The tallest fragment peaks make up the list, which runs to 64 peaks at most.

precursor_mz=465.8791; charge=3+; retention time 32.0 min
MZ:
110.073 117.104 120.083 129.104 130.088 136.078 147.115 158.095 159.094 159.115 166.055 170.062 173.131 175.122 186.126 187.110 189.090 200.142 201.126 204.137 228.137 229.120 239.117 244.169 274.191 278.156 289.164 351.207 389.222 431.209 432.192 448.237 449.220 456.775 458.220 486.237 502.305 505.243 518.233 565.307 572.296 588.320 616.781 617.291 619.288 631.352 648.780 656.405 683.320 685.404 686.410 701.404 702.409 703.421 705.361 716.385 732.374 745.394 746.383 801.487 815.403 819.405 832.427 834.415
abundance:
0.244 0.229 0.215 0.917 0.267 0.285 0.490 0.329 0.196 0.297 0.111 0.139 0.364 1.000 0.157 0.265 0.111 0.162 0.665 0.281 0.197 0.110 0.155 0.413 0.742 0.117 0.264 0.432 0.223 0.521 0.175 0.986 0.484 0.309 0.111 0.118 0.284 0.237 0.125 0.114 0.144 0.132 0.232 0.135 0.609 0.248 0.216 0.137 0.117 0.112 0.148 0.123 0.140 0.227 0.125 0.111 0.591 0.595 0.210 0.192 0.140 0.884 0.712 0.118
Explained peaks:
imm(H): 110.073
imm(F): 120.083
y1-H2O: 129.104
y1-NH3: 130.088
y1: 147.115
y2-H2O: 186.126
y2-NH3: 187.110
y2: 204.137
y3: 351.207
y5: 565.307
y11-CH4SO^2: 616.781
y11^2: 648.780
y8-CH4SO: 834.415
Proposed peptide: VC[+57.0215]THM[+15.9949]ADVDFGK
Probability correct: 0.90
PTMs: carbamidomethylation on C2 and oxidation on M5
Chemical formula: C58H90N16O20S2
Cleavages seen: 5 of 11
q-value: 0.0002

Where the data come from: Recorded for this sample: material: bacterial cells; medium: meat simulation medium; time: exponential growth phase. The protease used was trypsin. Recorded with HCD fragmentation (instrument: Q Exactive HF-X).